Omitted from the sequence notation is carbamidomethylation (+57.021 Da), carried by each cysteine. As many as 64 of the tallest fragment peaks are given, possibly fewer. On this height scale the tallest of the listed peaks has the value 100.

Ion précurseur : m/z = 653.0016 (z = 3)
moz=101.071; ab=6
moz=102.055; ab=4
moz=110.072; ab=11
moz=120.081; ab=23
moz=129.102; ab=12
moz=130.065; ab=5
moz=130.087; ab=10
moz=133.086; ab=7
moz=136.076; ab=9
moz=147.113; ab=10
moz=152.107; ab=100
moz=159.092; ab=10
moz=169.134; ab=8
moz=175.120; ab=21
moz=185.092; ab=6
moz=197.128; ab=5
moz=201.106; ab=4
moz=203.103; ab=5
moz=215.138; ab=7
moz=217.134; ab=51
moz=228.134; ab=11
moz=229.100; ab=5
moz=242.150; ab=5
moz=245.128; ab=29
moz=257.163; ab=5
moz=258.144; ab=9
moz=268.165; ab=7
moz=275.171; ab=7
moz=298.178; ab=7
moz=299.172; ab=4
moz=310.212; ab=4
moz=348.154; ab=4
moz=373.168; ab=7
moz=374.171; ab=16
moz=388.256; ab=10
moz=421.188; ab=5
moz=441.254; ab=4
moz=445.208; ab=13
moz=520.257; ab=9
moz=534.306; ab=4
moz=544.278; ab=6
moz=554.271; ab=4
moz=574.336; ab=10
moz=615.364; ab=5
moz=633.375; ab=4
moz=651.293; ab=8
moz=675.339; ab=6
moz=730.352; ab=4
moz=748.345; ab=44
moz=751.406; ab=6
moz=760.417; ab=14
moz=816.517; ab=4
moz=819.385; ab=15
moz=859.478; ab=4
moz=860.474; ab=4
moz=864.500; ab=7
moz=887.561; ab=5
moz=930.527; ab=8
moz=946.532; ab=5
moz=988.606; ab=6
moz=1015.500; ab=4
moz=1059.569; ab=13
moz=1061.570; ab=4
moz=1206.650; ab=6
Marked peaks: {"175.120": "y1", "228.134": "b3", "299.172": "b4", "421.188": "y3", "520.257": "y4", "544.278": "b7", "651.293": "y5", "748.345": "y6", "819.385": "y7", "1015.500": "y8"}
Call: GGLAGSTVLDAK[Crotonyl]APMVMDR (prob. 99%)
Modifications: crotonylation on K12
Chemical formula: C83H141N23O27S2
Monoisotopic mass: 1955.9809 Da
Precursor mass error: +1.1 ppm
Share of listed intensity explained: 19%
Bond coverage: 10 of 18
Protein: 2-hydroxy-3-oxopropionate reductase (garR, P0ABQ2)
Location: 207-225

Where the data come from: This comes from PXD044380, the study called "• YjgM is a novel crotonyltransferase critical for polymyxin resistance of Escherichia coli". The biological material was derived from Escherichia coli. The study asks whether lysine crotonylation occurs in Escherichia coli and how the crotonyltransferase YjgM affects polymyxin resistance through crotonylation of PmrA. Crotonylated peptides were enriched from whole-cell protein digests and analysed by LC-MS/MS. Only one wild-type run is deposited here. Conditions of this sample: material: whole-cell protein; genotype: wild type; extract: crotonyl-lysine peptide enrichment. Digestion enzyme: trypsin. The instrument was Q Exactive, and the fragmentation method was HCD.